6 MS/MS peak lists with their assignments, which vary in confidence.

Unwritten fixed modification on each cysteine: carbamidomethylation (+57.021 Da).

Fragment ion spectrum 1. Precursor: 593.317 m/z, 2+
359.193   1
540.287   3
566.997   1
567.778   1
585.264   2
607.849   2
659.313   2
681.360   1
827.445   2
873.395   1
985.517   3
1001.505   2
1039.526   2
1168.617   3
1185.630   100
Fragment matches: 1185.630 -> p | 659.313 -> y(5) | 1001.505 -> y(7) | 827.445 -> b(6) | 1039.526 -> b(8) | 359.193 -> y(3)
Top candidate: LAQK(hib)YHPDK (0.35)

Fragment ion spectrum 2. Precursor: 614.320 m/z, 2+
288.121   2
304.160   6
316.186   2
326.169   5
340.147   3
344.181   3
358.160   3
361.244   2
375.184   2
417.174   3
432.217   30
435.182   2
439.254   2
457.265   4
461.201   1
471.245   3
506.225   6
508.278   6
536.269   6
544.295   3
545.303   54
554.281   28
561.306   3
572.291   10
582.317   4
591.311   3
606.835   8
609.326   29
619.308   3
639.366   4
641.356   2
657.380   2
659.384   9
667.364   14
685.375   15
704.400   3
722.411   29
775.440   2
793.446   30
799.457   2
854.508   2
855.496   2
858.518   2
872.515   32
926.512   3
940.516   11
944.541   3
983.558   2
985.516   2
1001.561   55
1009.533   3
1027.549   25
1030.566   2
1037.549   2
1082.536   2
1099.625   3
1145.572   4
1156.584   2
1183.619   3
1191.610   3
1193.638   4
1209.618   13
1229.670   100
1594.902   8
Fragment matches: 793.446 -> y(6) | 722.411 -> y(5) | 609.326 -> y(4) | 1027.549 -> y(8) | 940.516 -> y(7) | 506.225 -> b(5) | 508.278 -> y(3) | 582.317 -> p-CH4SO++ | 417.174 -> b(4)-H2O | 591.311 -> y(4)-H2O | 619.308 -> b(6) | 1009.533 -> y(8)-H2O | 704.400 -> y(5)-H2O | 288.121 -> b(3) | 435.182 -> b(4) | 775.440 -> y(6)-H2O | 361.244 -> y(2) | 1156.584 -> y(9)
Top candidate: AESFALTM(ox)K(hib)K (0.90)

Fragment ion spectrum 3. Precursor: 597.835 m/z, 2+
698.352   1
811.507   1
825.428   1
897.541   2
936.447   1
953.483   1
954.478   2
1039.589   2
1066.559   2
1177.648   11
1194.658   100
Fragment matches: 1194.658 -> p | 1039.589 -> b(8) | 1066.559 -> y(8) | 811.507 -> b(6) | 825.428 -> y(6) | 953.483 -> y(7) | 936.447 -> y(7)-NH3
Top candidate: KIQQLK(lac)NNH (0.40)

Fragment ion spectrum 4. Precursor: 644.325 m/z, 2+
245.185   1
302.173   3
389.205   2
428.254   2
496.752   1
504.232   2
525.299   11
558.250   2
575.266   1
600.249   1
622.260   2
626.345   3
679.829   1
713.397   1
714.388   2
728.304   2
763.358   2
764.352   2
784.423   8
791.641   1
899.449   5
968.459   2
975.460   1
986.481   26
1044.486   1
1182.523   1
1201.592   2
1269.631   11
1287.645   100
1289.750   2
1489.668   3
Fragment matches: 1287.645 -> p | 986.481 -> y(10) | 525.299 -> y(5) | 784.423 -> y(8) | 899.449 -> y(9) | 302.173 -> b(2) | 626.345 -> y(6) | 428.254 -> y(4) | 504.232 -> b(4) | 389.205 -> b(3) | 558.250 -> b(5)-NH3 | 763.358 -> b(7) | 968.459 -> y(10)-H2O | 1044.486 -> b(10) | 575.266 -> b(5)
Top candidate: SK(hib)SDASTPPSPK (0.85)

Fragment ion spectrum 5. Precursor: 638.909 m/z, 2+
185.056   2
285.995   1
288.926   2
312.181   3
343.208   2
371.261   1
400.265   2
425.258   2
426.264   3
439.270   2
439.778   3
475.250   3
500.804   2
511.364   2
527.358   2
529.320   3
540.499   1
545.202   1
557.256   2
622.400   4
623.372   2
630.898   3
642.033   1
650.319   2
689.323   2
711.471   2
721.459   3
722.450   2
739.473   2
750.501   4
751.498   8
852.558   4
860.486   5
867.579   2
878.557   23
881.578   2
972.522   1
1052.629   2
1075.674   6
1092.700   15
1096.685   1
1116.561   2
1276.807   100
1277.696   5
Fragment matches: 1276.807 -> p | 878.557 -> y(7) | 1092.700 -> y(8) | 1075.674 -> y(8)-NH3 | 852.558 -> b(7) | 750.501 -> y(6) | 622.400 -> b(5)-H2O | 721.459 -> b(6)-H2O | 312.181 -> y(2) | 439.778 -> y(7)++ | 722.450 -> b(6)-NH3 | 623.372 -> b(5)-NH3 | 425.258 -> y(3) | 739.473 -> b(6) | 371.261 -> a(3)
Top candidate: ALK(hib)QLVLLHR (0.90)

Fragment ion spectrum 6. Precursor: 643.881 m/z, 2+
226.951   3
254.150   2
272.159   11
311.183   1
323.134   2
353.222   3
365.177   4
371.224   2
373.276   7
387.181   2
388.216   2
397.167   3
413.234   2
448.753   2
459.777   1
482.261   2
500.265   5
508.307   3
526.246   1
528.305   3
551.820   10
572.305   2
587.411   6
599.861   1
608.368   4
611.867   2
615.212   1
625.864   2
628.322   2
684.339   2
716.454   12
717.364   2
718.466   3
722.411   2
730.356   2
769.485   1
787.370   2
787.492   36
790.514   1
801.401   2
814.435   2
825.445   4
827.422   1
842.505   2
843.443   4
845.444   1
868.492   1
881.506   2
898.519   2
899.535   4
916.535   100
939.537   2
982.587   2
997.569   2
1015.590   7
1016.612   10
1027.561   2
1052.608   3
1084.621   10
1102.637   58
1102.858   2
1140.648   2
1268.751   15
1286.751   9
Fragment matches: 916.535 -> y(7) | 1102.637 -> y(9) | 787.492 -> y(6) | 716.454 -> y(5) | 272.159 -> b(3) | 1084.621 -> y(9)-H2O | 551.820 -> y(9)++ | 1286.751 -> p | 1015.590 -> y(8) | 373.276 -> y(3) | 587.411 -> y(4) | 500.265 -> b(5) | 608.368 -> y(10)++ | 508.307 -> y(8)++ | 528.305 -> AEK(hib)L internal | 353.222 -> b(4)-H2O | 1027.561 -> b(9) | 898.519 -> y(7)-H2O | 482.261 -> b(5)-H2O | 254.150 -> b(3)-H2O | 1140.648 -> b(10) | 371.224 -> b(4) | 769.485 -> y(6)-H2O | 599.861 -> y(10)-NH3++
Top candidate: ALSVEAEK(hib)LLK (0.90)

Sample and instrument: The sample analysed here came from Mus musculus. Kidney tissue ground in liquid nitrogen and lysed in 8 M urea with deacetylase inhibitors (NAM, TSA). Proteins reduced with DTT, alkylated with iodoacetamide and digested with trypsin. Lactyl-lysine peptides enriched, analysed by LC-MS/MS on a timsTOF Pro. Digest: trypsin. Data acquired on timsTOF Pro. Where isotope peaks gave a fragment's charge, it was converted to its singly charged m/z.